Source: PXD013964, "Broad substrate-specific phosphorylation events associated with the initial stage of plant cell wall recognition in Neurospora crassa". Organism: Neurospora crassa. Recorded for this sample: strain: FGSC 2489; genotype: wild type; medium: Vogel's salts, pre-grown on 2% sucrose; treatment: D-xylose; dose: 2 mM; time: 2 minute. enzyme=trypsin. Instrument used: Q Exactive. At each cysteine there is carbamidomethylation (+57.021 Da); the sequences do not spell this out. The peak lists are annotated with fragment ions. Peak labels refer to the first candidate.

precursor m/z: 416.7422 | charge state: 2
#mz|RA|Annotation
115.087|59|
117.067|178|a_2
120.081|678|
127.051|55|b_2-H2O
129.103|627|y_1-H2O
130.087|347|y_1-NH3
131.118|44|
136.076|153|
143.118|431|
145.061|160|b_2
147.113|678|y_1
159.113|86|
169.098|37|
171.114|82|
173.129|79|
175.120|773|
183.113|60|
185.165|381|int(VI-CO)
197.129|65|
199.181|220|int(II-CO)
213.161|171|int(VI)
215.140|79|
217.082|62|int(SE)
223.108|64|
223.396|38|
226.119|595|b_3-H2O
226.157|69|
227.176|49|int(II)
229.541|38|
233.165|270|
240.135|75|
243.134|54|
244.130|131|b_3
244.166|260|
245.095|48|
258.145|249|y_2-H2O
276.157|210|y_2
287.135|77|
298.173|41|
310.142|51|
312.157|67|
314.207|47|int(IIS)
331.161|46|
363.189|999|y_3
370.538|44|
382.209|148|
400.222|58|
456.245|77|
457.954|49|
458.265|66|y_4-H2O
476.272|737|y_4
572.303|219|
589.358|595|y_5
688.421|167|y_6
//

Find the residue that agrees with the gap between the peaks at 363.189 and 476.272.
The step is 113.083; leucine or isoleucine (L/I) has residue mass 113.084 and matches it.

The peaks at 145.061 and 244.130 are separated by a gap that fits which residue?
With a residue mass of 99.068, valine (V) matches the gap of 99.069.

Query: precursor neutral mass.
831.470 Da, obtained as 2 × (m/z − 1.00728).

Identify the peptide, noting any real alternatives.
GSVIISEK
How sure: 0.99
Close rivals: none